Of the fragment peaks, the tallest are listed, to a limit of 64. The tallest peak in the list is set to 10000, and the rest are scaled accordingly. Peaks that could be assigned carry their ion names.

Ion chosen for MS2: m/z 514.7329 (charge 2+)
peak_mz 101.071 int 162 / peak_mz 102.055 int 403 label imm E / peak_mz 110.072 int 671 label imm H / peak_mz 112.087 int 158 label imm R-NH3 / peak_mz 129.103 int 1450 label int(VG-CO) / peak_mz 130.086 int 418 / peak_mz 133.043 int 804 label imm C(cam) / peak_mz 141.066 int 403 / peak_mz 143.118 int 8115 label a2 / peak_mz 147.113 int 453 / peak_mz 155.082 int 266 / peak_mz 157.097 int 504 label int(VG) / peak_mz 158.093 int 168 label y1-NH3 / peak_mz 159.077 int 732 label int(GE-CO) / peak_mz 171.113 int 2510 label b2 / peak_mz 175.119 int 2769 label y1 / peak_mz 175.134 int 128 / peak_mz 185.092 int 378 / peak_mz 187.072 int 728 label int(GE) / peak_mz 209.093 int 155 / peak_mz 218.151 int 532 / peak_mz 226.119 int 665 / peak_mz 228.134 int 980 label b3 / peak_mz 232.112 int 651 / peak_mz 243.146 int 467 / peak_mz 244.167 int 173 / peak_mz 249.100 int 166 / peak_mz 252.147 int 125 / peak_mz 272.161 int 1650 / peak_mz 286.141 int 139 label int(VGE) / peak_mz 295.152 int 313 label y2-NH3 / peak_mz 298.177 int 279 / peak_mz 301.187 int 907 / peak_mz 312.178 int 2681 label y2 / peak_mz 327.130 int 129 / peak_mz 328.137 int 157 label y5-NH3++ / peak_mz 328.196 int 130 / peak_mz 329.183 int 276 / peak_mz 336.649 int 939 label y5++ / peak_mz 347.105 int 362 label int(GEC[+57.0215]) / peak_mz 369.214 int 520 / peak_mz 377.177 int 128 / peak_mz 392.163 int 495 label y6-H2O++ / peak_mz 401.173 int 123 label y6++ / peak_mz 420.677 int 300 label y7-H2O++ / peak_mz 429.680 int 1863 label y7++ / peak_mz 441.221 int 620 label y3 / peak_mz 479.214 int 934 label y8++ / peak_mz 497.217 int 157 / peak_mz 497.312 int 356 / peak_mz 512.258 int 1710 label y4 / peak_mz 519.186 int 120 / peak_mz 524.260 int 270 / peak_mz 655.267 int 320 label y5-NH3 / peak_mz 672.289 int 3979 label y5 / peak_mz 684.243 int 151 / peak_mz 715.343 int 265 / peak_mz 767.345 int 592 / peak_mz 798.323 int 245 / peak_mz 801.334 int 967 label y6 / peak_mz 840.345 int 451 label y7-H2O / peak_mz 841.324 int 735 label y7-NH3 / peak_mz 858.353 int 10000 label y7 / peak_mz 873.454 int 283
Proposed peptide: AVGEC[+57.0215]AEHR
Estimated probability: 0.99
Runners-up: -
PTMs: carbamidomethylation on C5; Molecular formula: C40H65N15O15S; Explained intensity: 80%; Neutral mass: 1027.451 Da; Order taken from the database: none

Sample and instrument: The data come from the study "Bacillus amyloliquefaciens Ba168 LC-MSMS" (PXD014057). The biological source of the sample is Bacillus amyloliquefaciens. Experimental condition: strain: Ba168 (CGMCC 6462); material: culture supernatant proteins; medium: inorganic nitrogen medium (glucose, ammonium sulfate); time: 72 h; extract: ammonium sulfate precipitate, tryptic digest. The peptides result from digestion with trypsin. Acquired on Q Exactive.